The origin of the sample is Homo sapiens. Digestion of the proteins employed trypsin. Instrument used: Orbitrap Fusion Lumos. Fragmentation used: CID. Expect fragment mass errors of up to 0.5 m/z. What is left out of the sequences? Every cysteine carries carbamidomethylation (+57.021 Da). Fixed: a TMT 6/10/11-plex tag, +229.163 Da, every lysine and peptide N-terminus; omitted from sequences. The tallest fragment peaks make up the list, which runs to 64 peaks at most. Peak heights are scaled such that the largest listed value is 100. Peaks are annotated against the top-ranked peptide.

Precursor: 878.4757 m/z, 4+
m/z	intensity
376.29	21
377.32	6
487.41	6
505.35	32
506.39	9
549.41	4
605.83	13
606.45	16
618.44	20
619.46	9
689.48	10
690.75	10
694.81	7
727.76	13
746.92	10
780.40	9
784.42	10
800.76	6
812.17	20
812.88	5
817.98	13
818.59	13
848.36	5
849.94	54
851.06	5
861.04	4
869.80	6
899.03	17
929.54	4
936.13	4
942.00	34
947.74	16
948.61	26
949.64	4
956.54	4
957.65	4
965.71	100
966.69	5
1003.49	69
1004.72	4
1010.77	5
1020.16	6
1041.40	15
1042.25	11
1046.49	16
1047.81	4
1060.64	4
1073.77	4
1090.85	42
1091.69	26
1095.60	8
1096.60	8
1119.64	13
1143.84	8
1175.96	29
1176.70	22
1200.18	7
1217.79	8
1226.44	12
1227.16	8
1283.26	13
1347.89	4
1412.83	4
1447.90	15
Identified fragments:
376.29  y1
377.32  y1 M+1
487.41  y2-H2O
505.35  y2
506.39  y2 M+1
549.41  b5++
605.83  b6++
618.44  y3
619.46  y3 M+1
689.48  y4
818.59  y5
929.54  y6-H2O
947.74  y6 or b12++
1041.40  b13++
1060.64  y7
1090.85  b14++
1175.96  b16++
1226.44  b17++
1412.83  y11-H2O
Matches:
1. YKEFAIPEEEAEWVGLTLEEAIEK, almost certain, 99%
Elemental formula: C154[13C]12H255N30[15N]3O49; Precursor error: -1.5 ppm; Intensity explained: 29%; Bond coverage: 11 of 23; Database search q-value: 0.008; Neutral mass: 3509.874 Da; Stretches of unproven order: Y1-A5, P7-W13, G15-L16, L18-E19